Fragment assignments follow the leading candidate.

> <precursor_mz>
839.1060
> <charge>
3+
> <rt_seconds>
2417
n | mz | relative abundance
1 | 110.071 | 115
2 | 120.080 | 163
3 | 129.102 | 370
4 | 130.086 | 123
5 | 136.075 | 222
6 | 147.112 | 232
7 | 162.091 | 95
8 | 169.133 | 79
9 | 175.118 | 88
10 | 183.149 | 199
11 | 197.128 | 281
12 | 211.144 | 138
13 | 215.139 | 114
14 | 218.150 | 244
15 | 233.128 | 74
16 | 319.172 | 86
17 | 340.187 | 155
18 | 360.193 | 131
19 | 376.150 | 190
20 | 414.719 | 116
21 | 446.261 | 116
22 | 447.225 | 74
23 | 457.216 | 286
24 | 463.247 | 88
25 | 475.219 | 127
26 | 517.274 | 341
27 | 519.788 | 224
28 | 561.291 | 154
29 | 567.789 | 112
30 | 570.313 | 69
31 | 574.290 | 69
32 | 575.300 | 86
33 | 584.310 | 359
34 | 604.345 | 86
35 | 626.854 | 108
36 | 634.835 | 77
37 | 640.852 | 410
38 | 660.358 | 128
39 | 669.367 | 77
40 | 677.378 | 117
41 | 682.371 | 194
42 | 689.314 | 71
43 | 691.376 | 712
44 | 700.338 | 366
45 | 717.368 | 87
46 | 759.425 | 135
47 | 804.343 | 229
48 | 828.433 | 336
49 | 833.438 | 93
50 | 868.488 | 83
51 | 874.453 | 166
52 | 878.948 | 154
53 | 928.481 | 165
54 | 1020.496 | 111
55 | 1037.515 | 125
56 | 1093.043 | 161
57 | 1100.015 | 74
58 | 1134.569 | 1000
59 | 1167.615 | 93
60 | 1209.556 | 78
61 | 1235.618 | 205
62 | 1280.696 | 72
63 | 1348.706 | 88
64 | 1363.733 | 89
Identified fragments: 129.102 (y1-H2O), 130.086 (y1-NH3), 136.075 (imm. Y), 147.112 (y1), 183.149 (int. PL-CO), 197.128 (int. LT-H2O), 211.144 (int. PL), 215.139 (int. LT), 218.150 (y2), 340.187 (int. PLE), 376.150 (int. PYD), 414.719 (b7++), 446.261 (y4), 457.216 (b4), 463.247 (b8++), 475.219 (int. PYDV), 519.788 (b9++), 561.291 (y5), 567.789 (y10++), 574.290 (int. PYDVV), 575.300 (b10-H2O++), 584.310 (b10++), 640.852 (b11++), 660.358 (y6), 682.371 (b12-H2O++), 689.314 (int. PYDVVD), 691.376 (b12++), 700.338 (b6), 759.425 (y7), 828.433 (b7), 833.438 (p-NH3+++), 874.453 (y8), 878.948 (b15++), 928.481 (b16++), 1020.496 (y9-NH3), 1037.515 (y9), 1093.043 (b19++), 1134.569 (y10), 1167.615 (b10), 1235.618 (y11), 1280.696 (b11), 1348.706 (y12), 1363.733 (b12-H2O)
Candidate: RQGDKDKPLELTPYDVVDDIAK (prob. 99%)
Elemental formula: C110H179N29O38; Precursor mass error: -0.2 ppm; Matched intensity: 79%; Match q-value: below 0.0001; Neutral mass: 2514.296 Da; Residues the ladder does not order: R1-D4, K5-D6

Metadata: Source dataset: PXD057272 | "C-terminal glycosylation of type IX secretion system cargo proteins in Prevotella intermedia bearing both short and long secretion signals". The sample material stems from Prevotella intermedia ATCC 25611 = DSM 20706. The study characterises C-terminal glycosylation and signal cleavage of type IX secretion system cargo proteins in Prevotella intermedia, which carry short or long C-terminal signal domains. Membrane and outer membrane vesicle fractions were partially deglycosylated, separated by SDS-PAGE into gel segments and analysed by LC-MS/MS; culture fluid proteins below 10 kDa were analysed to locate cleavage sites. The sample: strain: ATCC 25611; medium: brain-heart infusion and tryptic soy broth with hemin, vitamin K and cysteine; time: 24 h growth. Digestion was done with trypsin. Which instrument? Orbitrap Fusion Lumos.